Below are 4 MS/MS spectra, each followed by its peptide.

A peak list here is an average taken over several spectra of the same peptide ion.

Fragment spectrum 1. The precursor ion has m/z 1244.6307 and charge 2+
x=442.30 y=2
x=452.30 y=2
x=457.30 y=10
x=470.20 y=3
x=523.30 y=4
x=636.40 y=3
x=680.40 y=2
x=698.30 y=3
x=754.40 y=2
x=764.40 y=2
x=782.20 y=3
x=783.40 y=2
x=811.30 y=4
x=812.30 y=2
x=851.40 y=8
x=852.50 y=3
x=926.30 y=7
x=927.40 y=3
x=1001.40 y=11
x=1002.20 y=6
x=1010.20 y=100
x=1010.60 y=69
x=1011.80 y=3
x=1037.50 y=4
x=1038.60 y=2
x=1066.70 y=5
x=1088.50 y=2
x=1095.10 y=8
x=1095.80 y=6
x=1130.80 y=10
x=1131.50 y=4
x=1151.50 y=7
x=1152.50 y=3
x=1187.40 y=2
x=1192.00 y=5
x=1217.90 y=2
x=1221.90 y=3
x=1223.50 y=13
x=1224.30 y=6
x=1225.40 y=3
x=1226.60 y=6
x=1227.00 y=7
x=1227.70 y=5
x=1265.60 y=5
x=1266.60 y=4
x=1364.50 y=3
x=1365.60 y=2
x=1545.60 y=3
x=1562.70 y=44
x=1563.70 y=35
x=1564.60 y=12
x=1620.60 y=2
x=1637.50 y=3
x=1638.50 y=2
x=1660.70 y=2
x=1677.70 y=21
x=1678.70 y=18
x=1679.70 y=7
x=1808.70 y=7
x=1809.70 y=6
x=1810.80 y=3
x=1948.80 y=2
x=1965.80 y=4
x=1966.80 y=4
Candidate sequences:
  EVAGIPLMDPTVNNWSQIQTFK, 99%
Chemical formula: C112H174N28O34S
Backbone bonds with an ion: 14 of 21
Annotated peaks: y17++ = 1010.20; y13+ = 1562.70; y13+ isotope = 1563.70; y14+ = 1677.70; y14+ isotope = 1678.70; b12+ = 1223.50; y17-H2O++ or y17-NH3++ = 1001.40; y20++ = 1130.80; y7+ = 851.40; y19++ = 1095.10; y15+ = 1808.70; b9+ = 926.30; y9+ = 1151.50; y15+ isotope = 1809.70; b12+ isotope = 1224.30; y10+ = 1265.60; b8+ = 811.30; b18+ isotope = 1966.80; y10+ isotope = 1266.60; y8+ = 1037.50; y4+ = 523.30; b18+ = 1965.80; b5+ = 470.20; y9+ isotope = 1152.50; y5+ = 636.40; y11+ = 1364.50; b9+ isotope = 927.40; y13-NH3+ = 1545.60; y7+ isotope = 852.50; y11+ isotope = 1365.60; b18-NH3+ = 1948.80; y8+ isotope = 1038.60; b7+ = 680.40; y6+ = 764.40; b8+ isotope = 812.30; b15-NH3+ = 1620.60; y14-NH3+ = 1660.70

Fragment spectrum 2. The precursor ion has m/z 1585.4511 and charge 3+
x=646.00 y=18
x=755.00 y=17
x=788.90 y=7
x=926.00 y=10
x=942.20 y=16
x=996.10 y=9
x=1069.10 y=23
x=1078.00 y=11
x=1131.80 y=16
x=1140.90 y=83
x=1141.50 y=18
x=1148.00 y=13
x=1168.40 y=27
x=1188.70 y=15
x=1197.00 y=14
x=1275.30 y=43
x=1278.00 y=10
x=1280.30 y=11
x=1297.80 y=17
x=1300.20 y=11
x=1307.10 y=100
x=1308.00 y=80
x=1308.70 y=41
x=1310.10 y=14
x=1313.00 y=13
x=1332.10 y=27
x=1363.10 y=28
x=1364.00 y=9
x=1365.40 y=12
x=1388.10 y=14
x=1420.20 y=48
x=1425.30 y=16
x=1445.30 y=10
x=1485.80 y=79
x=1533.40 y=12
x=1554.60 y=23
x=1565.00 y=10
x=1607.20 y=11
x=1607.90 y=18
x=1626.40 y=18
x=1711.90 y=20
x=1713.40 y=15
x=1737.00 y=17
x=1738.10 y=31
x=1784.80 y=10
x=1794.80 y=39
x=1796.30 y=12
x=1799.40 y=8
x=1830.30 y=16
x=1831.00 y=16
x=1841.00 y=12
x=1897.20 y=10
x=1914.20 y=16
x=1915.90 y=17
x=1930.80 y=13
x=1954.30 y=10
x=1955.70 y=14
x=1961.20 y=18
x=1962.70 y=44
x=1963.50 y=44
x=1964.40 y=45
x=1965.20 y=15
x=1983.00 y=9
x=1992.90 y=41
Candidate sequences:
  EATPLSSSGPPAADLM(ox)SSSLLIGM(ox)QPSTLVASAEQEVSGHAAVTTPTK, 90%
Chemical formula: C201H333N53O75S2
Backbone bonds with an ion: 16 of 47
Annotated peaks: y26++ = 1307.10; y23++ = 1140.90; b30++ = 1485.80; y28++ = 1420.20; y39++ = 1962.70; y39+++ = 1308.70; y35++ = 1794.80; y12+ = 1168.40; y15+ = 1554.60; y11+ = 1069.10; y6+ = 646.00; y34++ = 1737.00; b20+ or b39++ = 1915.90; y14+ = 1425.30; y38++ = 1914.20; y36++ = 1830.30; y32++ = 1607.20; b32++ = 1565.00

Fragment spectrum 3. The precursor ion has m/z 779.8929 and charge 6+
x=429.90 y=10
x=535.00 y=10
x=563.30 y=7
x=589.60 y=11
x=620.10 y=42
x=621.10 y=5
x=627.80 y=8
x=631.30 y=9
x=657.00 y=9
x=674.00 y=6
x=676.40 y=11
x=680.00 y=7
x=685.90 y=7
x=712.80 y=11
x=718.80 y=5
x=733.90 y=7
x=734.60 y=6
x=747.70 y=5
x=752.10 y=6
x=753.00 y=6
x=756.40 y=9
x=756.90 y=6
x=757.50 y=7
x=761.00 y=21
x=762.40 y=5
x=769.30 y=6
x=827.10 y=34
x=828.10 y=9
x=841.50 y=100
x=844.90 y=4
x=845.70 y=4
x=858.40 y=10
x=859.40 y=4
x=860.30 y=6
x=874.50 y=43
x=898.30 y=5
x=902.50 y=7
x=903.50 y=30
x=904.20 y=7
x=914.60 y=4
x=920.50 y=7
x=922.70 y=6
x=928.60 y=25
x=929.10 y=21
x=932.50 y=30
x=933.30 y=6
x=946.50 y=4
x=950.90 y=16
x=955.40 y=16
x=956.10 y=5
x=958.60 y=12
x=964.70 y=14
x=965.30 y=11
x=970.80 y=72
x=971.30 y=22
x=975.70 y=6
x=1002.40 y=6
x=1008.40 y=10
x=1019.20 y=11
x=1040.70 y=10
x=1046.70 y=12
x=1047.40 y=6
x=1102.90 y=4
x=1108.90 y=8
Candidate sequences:
  GHHVAQLDPLGILDADLDSSVPADIISSTDKLGFYGLHESDLDK, 90%
Chemical formula: C206H321N53O71
Backbone bonds with an ion: 10 of 43
Annotated peaks: y23+++ or b8-NH3+ = 841.50; y27+++ = 970.80; y24+++ = 874.50; b12++ = 620.10; b16++ = 827.10; y25+++ = 903.50; b9+ = 955.40; y29+++ = 1046.70; b13++ = 676.40; y28+++ = 1008.40; b8++ = 429.90; b8+ = 858.40; b10++ = 535.00; b8+ isotope = 859.40

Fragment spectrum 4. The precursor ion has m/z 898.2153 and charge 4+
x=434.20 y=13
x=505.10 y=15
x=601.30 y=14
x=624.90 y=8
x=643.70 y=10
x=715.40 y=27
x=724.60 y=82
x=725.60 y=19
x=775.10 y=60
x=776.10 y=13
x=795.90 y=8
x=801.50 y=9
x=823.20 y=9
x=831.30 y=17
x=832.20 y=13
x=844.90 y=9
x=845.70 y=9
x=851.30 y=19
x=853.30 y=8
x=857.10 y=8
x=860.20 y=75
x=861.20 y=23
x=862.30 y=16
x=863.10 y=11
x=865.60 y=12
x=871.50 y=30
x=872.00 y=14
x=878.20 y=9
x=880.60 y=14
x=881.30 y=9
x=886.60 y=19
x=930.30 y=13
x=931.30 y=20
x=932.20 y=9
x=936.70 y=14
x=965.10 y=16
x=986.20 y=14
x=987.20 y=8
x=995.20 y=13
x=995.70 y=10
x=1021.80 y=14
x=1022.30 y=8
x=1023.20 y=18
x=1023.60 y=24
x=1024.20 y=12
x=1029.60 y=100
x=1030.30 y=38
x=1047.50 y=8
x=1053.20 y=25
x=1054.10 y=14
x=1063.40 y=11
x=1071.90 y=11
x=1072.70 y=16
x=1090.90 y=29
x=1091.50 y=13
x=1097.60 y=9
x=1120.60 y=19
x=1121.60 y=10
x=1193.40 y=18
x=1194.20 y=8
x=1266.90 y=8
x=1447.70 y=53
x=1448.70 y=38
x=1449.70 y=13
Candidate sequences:
  C(cam)C(cam)LAPASAVKFPEAVQAAGLTPETPAEILALEHK, 90%
Chemical formula: C159H257N41O49S2
Backbone bonds with an ion: 14 of 33
Annotated peaks: y30+++ = 1029.60; y13++ = 724.60; y16++ = 860.20; y14++ = 775.10; y13+ = 1447.70; y13+ isotope = 1448.70; y9+ = 1023.60; y18++ = 931.30; y10+ = 1120.60; y23++ = 1193.40; b8+ = 831.30; b19++ = 965.10; b4+ = 505.10; b18++ = 936.70; b20++ = 1021.80; y19++ = 995.20; b9+ = 930.30; b3+ = 434.20; b16++ = 865.60; b21++ = 1071.90; y10+ isotope = 1121.60; b15++ = 801.50; y24++ = 1266.90

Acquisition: Sample: Rattus norvegicus. Fragmentation | CID. Low-resolution MS/MS; allow 0.5 m/z on fragment masses.